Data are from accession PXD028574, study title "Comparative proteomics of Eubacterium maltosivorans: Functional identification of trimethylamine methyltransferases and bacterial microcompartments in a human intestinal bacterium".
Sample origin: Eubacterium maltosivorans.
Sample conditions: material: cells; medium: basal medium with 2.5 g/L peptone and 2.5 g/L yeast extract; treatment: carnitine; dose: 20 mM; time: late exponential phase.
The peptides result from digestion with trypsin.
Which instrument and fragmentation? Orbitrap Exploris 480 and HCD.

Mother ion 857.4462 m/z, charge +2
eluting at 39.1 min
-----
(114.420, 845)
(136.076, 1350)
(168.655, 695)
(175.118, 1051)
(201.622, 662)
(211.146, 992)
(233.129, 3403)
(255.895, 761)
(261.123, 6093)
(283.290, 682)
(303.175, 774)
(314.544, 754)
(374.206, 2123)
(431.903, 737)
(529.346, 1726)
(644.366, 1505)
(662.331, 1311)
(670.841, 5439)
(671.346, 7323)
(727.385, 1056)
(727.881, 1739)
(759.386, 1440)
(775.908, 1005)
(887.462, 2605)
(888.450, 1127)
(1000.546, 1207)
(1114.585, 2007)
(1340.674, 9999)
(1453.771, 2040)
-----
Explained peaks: y1 175.118; y2 303.175; y4 529.346; y5 644.366; y6 759.386; y7 887.462; y8 1000.546; y9 1114.585; y11 1340.674; y11++ 670.841; y12 1453.771; y12++ 727.385; y13++ 775.908; b2 261.123; b3 374.206; y11-NH3++ 662.331; a2 233.129; int. PL 211.146; Y immonium 136.076; y11++ iso1 671.346; y12++ iso1 727.881
Likeliest peptide: YPLPENLQDDIIQR
P(correct): 99%
Precursor mass error: +2.6 ppm
Explained intensity: 90%
Bonds covered: 11 of 13
Organism: Eubacterium maltosivorans
Precursor neutral mass: 1712.878 Da
Specificity: one end was not made by the enzyme
Order not shown by the fragments: P4-E5